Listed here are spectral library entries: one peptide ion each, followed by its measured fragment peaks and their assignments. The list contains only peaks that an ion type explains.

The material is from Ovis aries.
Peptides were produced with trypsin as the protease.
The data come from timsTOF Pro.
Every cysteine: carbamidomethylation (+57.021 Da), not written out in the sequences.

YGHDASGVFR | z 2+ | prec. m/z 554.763
253.093	7	internal HD
358.151	12	b_3
435.721	6	y_8-H2O++
444.721	100	y_8++
464.227	5	y_9-H2O++
473.184	14	b_4
473.229	40	y_9++
478.277	19	y_4
545.764	9	prec-H2O++
546.253	18	prec-NH3++
565.315	38	y_5
636.347	72	y_6
751.378	60	y_7
945.449	10	y_9
Probability: 0.99